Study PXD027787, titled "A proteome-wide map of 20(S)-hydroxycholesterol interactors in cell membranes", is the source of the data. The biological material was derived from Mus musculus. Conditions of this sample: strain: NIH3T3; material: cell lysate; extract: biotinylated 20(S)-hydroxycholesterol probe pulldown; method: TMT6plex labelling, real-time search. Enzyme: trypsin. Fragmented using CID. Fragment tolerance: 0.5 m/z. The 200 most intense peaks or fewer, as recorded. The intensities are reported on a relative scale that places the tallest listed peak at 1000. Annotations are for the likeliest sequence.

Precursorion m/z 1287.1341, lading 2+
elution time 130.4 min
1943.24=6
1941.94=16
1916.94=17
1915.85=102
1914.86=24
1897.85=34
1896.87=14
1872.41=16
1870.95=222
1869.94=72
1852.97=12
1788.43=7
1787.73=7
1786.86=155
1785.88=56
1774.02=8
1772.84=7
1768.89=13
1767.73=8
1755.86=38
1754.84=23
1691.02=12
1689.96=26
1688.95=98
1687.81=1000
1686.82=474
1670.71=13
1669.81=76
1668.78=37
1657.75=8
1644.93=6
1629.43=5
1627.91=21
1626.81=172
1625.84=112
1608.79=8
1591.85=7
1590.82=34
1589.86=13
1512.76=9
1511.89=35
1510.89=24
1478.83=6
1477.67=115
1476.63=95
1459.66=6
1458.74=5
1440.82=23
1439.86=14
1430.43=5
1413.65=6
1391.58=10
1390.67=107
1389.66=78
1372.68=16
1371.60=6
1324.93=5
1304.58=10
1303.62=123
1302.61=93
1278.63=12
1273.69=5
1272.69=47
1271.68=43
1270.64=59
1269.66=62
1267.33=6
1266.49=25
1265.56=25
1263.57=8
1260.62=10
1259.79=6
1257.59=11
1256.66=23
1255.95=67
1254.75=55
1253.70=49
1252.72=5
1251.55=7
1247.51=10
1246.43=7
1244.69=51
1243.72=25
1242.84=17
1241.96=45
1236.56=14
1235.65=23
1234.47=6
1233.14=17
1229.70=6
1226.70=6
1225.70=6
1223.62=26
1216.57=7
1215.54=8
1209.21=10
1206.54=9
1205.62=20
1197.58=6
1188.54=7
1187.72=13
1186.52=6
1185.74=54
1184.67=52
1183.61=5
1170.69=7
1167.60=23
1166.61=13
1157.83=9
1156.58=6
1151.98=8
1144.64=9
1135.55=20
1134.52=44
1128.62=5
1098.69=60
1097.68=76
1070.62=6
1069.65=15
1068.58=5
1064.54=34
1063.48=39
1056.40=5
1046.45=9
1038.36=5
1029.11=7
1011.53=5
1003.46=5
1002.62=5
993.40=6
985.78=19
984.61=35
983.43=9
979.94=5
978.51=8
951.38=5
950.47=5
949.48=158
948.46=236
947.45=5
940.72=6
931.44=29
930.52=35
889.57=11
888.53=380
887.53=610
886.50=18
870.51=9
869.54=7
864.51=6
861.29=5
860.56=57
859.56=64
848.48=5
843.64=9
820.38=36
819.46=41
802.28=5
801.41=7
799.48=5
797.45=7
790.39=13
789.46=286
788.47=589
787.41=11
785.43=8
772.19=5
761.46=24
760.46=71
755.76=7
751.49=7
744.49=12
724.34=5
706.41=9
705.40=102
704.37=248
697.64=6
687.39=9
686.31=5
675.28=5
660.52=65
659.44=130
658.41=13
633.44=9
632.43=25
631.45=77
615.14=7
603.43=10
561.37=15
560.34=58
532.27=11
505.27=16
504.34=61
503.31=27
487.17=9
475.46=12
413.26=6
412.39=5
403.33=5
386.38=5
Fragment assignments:
y4: 504.34
y6 +AE: 704.37
y7 +D: 819.46
y8 +E: 948.46
y9 +D: 1063.48
y10 +A: 1134.52
y11 +A: 1205.62
y12 +P: 1302.61
y13 +S: 1389.66
y14 +S: 1476.63
y16 +PL: 1686.82
y17 +V: 1785.88
y18 +E: 1914.86
b2 +[TMT6plex]-LC[Carbamidomethyl]: 503.31
b3 +G: 560.34
b4 +V: 659.44
b5 +E: 788.47
b6 +V: 887.53
b7 +P: 984.61
b8 +L: 1097.68
b9 +S: 1184.67
b10 +S: 1271.68
b13 +PAA: 1510.89
b14 +D: 1625.84
b15 +E: 1754.84
b16 +D: 1869.94
y8-H2O: 930.52
y16-H2O: 1668.78
y16-NH3: 1669.81
y18-NH3: 1897.85
b10-H2O: 1253.70
a4: 631.45
a5: 760.46
a6: 859.56
a10: 1243.72
y4 13C: 505.27
b3 13C: 561.37
b4 13C: 660.52
y6 13C: 705.40
b5 13C: 789.46
b6 13C: 888.53
y8 13C: 949.48
b7 13C: 985.78
b8 13C: 1098.69
y10 13C: 1135.55
y11 13C: 1206.54
y16-NH3 13C: 1670.71
Peptide candidates:
1. [TMT6plex]-LC[Carbamidomethyl]GVEVPLSSPAADEDAETEVR - very high, 99%
Modified residues: a TMT 6/10/11-plex tag on the N-terminus and carbamidomethylation on C2 | Chemical formula: C105[13C]4H178N27[15N]O41S | Calculated monoisotopic mass: 2572.2530 Da | Cleavages seen: 16 of 21 | Organism: Mus musculus